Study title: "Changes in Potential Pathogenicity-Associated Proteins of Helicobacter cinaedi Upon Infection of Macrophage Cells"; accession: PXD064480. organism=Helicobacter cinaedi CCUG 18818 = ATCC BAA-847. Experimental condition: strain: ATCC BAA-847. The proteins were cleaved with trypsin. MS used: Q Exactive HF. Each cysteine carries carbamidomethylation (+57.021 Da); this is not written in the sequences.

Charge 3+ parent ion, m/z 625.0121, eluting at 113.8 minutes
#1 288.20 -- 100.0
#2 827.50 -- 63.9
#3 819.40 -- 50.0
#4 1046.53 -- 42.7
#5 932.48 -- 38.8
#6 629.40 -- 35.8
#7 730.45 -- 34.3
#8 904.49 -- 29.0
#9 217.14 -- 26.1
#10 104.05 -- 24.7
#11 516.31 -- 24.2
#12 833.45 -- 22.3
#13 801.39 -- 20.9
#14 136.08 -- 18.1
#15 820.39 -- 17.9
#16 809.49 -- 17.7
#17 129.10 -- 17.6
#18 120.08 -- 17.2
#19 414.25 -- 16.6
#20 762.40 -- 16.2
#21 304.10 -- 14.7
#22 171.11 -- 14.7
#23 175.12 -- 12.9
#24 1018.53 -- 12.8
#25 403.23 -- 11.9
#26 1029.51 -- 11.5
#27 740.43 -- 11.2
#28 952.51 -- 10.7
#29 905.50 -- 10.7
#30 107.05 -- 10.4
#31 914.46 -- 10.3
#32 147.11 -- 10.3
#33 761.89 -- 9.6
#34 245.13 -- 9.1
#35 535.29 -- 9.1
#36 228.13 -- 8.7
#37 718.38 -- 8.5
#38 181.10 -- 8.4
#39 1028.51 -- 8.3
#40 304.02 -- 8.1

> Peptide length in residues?
Length: 16 residues.

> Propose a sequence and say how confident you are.
1) ESLREFGLNPTLLDLR [99%]

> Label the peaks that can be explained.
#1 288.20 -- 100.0 y2+
#2 827.50 -- 63.9 y7+
#3 819.40 -- 50.0 b7+
#4 1046.53 -- 42.7 b9+
#5 932.48 -- 38.8 b8+
#6 629.40 -- 35.8 y5+
#7 730.45 -- 34.3 y6+
#8 904.49 -- 29.0 a8+
#9 217.14 -- 26.1 none
#10 104.05 -- 24.7 none
#11 516.31 -- 24.2 y4+
#12 833.45 -- 22.3 none
#13 801.39 -- 20.9 b7-H2O+
#14 136.08 -- 18.1 none
#15 820.39 -- 17.9 none
#16 809.49 -- 17.7 y7-H2O+
#17 129.10 -- 17.6 none
#18 120.08 -- 17.2 F immonium
#19 414.25 -- 16.6 y7++
#20 762.40 -- 16.2 none
#21 304.10 -- 14.7 none
#22 171.11 -- 14.7 internal-GL
#23 175.12 -- 12.9 y1+
#24 1018.53 -- 12.8 a9+
#25 403.23 -- 11.9 y3+
#26 1029.51 -- 11.5 b9-NH3+
#27 740.43 -- 11.2 none
#28 952.51 -- 10.7 none
#29 905.50 -- 10.7 none
#30 107.05 -- 10.4 none
#31 914.46 -- 10.3 none
#32 147.11 -- 10.3 none
#33 761.89 -- 9.6 none
#34 245.13 -- 9.1 none
#35 535.29 -- 9.1 none
#36 228.13 -- 8.7 internal-LN
#37 718.38 -- 8.5 none
#38 181.10 -- 8.4 none
#39 1028.51 -- 8.3 b9-H2O+
#40 304.02 -- 8.1 none

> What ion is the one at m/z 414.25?
The ion at m/z 414.25 is y7++, corresponding to the last 7 residues (PTLLDLR), charge 2+.

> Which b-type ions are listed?
b7, b8 and b9.

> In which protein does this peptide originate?
1-deoxy-D-xylulose-5-phosphate synthase (dxs, A0AAI8ML58), residues 535 to 550.

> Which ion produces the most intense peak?
At m/z 288.20 the ion is y2+, which denotes the last 2 residues (LR), charge 1+.